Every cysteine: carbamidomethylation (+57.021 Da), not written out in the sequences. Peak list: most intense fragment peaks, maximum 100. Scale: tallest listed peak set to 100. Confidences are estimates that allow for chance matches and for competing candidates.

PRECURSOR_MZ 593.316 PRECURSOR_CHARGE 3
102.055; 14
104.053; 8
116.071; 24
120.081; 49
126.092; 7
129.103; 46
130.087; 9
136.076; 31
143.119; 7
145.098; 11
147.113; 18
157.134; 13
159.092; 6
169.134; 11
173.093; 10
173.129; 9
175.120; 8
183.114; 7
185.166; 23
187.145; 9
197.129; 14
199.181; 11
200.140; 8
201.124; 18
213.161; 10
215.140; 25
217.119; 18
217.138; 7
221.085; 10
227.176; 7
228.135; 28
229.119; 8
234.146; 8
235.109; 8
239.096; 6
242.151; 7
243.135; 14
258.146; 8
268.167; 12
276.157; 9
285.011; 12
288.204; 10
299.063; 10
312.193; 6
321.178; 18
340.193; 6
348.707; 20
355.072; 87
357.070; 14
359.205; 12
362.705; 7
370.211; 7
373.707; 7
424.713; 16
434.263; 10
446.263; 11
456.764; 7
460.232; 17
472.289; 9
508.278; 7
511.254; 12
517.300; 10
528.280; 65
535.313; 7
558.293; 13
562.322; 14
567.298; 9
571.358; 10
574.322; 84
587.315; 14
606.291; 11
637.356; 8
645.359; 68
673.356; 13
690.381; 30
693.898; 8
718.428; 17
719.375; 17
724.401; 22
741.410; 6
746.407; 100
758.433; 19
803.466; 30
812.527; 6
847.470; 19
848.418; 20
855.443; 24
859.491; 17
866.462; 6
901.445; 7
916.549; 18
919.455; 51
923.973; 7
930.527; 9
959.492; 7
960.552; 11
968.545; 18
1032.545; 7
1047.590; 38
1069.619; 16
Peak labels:
m/z 147.113: y1
m/z 276.157: y2
m/z 446.263: y4
m/z 517.300: y5
m/z 574.322: y6
m/z 645.359: y7
m/z 746.407: y8
m/z 373.707: y8²⁺
m/z 859.491: y9
m/z 930.527: y10
m/z 606.291: b5
m/z 719.375: b6
m/z 848.418: b7
m/z 424.713: b7²⁺
m/z 919.455: b8
m/z 460.232: b8²⁺
m/z 1032.545: b9
m/z 567.298: b10²⁺
m/z 129.103: y1-H2O
m/z 130.087: y1-NH3
m/z 258.146: y2-H2O
m/z 456.764: y10-H2O²⁺
m/z 901.445: b8-H2O
m/z 558.293: b10-H2O²⁺
m/z 587.315: prec-H2O³⁺
m/z 242.151: int(AGL)
m/z 102.055: imm. E
m/z 120.081: imm. F
Sequence: NSKEFLEALTAGAGLEK (confidence 0.99)
Mods: none
Molecular formula: C78H128N20O27
Cleavages seen: 11 of 16
Measured neutral mass: 1776.926 Da

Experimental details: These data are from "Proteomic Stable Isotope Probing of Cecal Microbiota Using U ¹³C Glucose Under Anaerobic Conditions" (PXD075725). Proteins extracted from anaerobic cultures, FASP trypsin digestion (30 kDa filters), desalted; 1 µg peptides on XSelect CSH C18 nanoLC, 90 min gradient, Orbitrap Fusion DDA, HCD MS2 at 30,000 resolution, 5 m/z isolation window. Recorded for this sample: organism: mouse cecal microbiota; treatment: 100% U-13C glucose labelling; medium: deoxygenated M9 medium with 0.3 g/L sodium thioglycolate; setting: anaerobic incubation. Protease: trypsin. Setup: Orbitrap Fusion Lumos, HCD.